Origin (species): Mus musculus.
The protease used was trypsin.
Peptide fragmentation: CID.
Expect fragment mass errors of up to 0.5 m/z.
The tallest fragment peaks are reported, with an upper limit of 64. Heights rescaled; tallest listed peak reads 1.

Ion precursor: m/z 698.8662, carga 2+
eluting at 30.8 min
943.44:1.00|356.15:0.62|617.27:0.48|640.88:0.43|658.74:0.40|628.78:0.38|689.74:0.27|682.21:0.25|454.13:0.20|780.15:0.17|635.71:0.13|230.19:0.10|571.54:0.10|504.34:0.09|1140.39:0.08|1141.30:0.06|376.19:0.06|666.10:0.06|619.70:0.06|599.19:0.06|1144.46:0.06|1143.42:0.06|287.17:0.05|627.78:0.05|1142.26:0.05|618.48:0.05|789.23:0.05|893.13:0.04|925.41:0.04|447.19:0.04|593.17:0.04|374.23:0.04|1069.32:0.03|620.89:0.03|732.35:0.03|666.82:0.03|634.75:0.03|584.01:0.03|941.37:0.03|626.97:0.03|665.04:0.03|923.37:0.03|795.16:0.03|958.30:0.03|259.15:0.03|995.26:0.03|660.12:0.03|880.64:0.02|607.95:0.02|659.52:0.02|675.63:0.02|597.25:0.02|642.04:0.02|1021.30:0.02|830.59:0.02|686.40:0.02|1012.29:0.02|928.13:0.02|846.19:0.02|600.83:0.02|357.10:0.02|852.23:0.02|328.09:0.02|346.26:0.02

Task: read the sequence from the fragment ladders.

The precursor at m/z 698.8662, charge 2+, has a neutral mass of 1395.718 Da.

For the y series, read from the C-terminus and start from water plus a proton (19.018):
y1 376.19: +357.17 = K(+229.16)
y2 447.19: +71.00 = A
y3 504.34: +57.15 = G
y4 617.27: +112.93 = L/I
y5 732.35: +115.08 = D
y(n) 943.44: +211.09 = a gap consistent with N + P
Step from the last y ion to MH+: 453.29 = a gap consistent with H + S, after taking off the terminal +229.16

b series, N-terminal end first, starting from the mass of a proton (1.007):
b1 287.17: +286.16 = G with the terminal +229.16
b(n) 454.13: +166.96 = a gap (residues unknown)
b(n) 780.15: +326.02 = a mass that would fit Y + Y
b(n) 1021.30: +241.15 = a gap consistent with L/I + Q
End of the b ladder to MH+ - H2O: 357.41 = K(+229.16)

Partial sequence: [TMT6plex]-G[166.96 Da][211.09 Da]DLGAK[TMT6plex]. Mass does not tell L from I, so L stands for either.

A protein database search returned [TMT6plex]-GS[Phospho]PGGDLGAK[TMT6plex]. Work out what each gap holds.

The gap of 166.96 is S[Phospho], calculated 166.998.
The gap of 211.09 is PGG, calculated 211.096.
Whole peptide: calculated 1395.716 Da, measured 1395.718.

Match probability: 99%
Annotated peaks: 259.15 a1 | 287.17 b1 | 356.15 b2-H3PO4 | 357.10 b2-H3PO4 iso1 | 376.19 y1 | 447.19 y2 | 454.13 b2 | 504.34 y3 | 617.27 y4 | 682.21 b6-H3PO4 | 689.74 p-H2O++ | 732.35 y5 | 780.15 b6 | 852.23 b8-H3PO4 | 923.37 b9-H3PO4 | 925.41 y8-H2O | 943.44 y8 | 1021.30 b9